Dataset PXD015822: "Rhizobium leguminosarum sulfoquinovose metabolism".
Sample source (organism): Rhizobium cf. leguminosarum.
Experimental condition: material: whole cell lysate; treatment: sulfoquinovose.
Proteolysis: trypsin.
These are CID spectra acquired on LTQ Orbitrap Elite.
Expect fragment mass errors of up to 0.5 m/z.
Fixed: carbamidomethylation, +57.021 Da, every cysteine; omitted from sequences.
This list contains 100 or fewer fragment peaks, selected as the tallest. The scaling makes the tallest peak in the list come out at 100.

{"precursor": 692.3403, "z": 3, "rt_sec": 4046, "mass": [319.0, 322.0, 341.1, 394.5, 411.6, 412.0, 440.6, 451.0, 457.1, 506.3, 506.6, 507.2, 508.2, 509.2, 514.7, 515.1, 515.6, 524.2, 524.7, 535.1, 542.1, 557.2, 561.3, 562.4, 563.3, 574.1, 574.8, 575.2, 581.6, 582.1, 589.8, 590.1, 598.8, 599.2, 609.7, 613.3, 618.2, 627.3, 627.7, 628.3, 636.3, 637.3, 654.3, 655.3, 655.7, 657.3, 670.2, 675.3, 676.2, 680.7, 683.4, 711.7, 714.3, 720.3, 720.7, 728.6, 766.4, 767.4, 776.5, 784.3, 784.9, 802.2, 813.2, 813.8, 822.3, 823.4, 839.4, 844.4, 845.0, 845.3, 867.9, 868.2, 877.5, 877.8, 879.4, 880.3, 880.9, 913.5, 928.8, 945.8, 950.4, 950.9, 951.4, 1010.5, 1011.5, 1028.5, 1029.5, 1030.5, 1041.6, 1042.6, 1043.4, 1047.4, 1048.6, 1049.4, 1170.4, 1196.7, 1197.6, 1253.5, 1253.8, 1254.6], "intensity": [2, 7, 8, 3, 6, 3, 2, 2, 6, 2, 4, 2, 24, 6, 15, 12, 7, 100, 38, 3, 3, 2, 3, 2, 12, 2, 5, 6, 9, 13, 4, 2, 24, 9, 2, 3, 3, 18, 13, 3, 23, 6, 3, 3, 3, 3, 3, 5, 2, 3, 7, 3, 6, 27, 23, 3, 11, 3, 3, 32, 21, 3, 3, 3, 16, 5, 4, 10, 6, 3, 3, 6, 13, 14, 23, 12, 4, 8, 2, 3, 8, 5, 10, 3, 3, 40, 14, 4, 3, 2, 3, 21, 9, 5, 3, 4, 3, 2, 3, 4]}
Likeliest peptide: AIRPQAEFDPAGWQGEFR - 99%
Modifications: none
Elemental formula: C94H135N27O27
Cleavages seen: 11 of 17
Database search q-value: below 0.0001
Protein match: LysR family transcriptional regulator (HLI17_09825, A0A7Y2R3D0)
Residues: 87-104
Neutral mass: 2073.999 Da
Fragment matches:
  508.2 y4
  636.3 y5 +Q
  822.3 y6 +W
  879.4 y7 +G
  950.4 y8 +A
  1047.4 y9 +P
  524.2 y9^2+
  582.1 y10^2+ +D
  655.3 y11^2+ +F
  867.9 y15^2+
  766.4 b7
  913.5 b8 +F
  1028.5 b9 +D
  514.7 b9^2+
  563.3 b10^2+ +P
  598.8 b11^2+ +A
  1253.5 b12 +G
  627.3 b12^2+
  720.7 b13^2+ +W
  784.3 b14^2+ +Q
  877.8 b16^2+ +GE
  951.4 b17^2+ +F
  509.2 y4 M+1
  767.4 b7 M+1
  823.4 y6 M+1
  880.3 y7 M+1
  1029.5 b9 M+1
  1048.6 y9 M+1